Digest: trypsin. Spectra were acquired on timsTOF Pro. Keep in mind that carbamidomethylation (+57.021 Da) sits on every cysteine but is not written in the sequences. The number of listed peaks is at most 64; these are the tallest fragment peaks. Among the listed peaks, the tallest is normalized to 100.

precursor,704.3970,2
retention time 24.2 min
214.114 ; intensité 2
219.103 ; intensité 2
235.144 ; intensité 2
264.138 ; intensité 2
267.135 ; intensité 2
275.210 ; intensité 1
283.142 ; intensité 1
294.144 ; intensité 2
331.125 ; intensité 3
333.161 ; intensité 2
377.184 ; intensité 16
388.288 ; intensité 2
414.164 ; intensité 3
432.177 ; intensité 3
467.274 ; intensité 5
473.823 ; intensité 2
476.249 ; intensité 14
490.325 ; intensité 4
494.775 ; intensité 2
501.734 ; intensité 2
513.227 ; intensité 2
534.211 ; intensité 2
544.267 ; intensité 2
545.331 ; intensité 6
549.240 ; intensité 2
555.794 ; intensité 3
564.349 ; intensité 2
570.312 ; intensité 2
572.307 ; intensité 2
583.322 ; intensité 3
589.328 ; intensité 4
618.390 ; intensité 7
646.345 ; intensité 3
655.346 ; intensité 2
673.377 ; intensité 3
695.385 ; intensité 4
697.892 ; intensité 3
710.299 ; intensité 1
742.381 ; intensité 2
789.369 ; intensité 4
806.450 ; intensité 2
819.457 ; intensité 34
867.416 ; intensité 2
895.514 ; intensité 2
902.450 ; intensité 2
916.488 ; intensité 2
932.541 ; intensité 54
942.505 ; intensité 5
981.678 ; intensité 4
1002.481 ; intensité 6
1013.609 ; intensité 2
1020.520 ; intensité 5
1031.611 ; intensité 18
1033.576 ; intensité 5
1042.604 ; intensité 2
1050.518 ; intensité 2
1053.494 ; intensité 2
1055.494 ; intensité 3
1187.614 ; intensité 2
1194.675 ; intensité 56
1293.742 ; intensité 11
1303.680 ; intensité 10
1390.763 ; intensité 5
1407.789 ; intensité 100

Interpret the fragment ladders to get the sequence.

With a charge of 2+, the precursor at m/z 704.3970 amounts to 1406.779 Da as a neutral molecule.

y series, C-terminal end first, starting from the mass of water plus a proton (19.018):
y2 275.210: +256.192 = a gap consistent with K + K
y3 388.288: +113.078 = L/I
y5 618.390: +230.102 = a gap that could be E + T, or M + V
y7 819.457: +201.067 = a gap that could be N + S
y8 932.541: +113.084 = L/I
y9 1031.611: +99.070 = V
y10 1194.675: +163.064 = Y
y11 1293.742: +99.067 = V
Difference between MH+ and the last y ion: 114.04 = N

Stepping through the b ions from the N-terminus, beginning from a proton (1.007):
b? 377.184: +376.177 = a gap of unknown composition
b? 476.249: +99.065 = V
b? 589.328: +113.079 = L/I

From these steps alone: NVYVL(201.067 Da)(230.102 Da)L(256.192 Da). L is written for L/I.

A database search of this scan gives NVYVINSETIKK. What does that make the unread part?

201.067: NS, 201.075 by calculation
230.102: ET, 230.090 by calculation
256.192: KK, 256.190 by calculation
Calculated mass 1406.777 Da; observed 1406.779 Da.

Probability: 99%
Peaks accounted for: 275.210 y2; 331.125 int. NSE; 377.184 b3; 388.288 y3; 476.249 b4; 572.307 b5-NH3; 589.328 b5; 618.390 y5; 695.385 parent-H2O²⁺; 819.457 y7; 932.541 y8; 1002.481 b9-H2O; 1013.609 y9-H2O; 1020.520 b9; 1031.611 y9; 1194.675 y10; 1293.742 y11; 1407.789 parent